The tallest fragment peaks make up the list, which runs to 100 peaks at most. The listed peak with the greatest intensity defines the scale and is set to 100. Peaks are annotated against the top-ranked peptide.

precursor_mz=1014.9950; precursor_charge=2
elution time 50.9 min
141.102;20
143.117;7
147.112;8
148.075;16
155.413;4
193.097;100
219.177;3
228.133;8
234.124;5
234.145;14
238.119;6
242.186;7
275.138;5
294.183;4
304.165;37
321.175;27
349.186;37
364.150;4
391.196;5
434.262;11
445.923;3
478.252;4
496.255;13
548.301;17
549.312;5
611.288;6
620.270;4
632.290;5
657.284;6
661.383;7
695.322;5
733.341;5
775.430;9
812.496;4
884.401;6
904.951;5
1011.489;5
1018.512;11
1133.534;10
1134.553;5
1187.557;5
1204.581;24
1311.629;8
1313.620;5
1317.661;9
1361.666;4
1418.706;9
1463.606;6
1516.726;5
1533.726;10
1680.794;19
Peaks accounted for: 147.112 y1+; 193.097 a1+; 228.133 NL internal; 234.145 y2+; 321.175 y3+; 349.186 b2+; 364.150 FDT internal; 391.196 KFD internal; 434.262 y4+; 478.252 b3-H2O+; 496.255 b3+; 548.301 y5+; 611.288 b4+; 661.383 y6+; 775.430 y7+; 904.951 y16++; 1011.489 b8+; 1018.512 y9+; 1133.534 y10+; 1187.557 y11-NH3+; 1204.581 y11+; 1317.661 y12+; 1418.706 y13+; 1516.726 y14-NH3+; 1533.726 y14+; 1680.794 y15+
Peptide call: (+57.02)-YKFDTIADNENLNISSK
ID confidence: fairly high, 90%
Calculated monoisotopic mass: 2027.9800 Da; Precursor error: -2.2 ppm; Backbone bonds with an ion: 15 of 16; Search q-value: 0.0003; Taxon: Escherichia coli; Observed mass: 2027.975 Da; Order not fixed by the main ion series: N9-E10

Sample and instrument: The biological source of the sample is Escherichia coli. Digestion protease: trypsin. Recorded with HCD fragmentation (instrument: Q Exactive).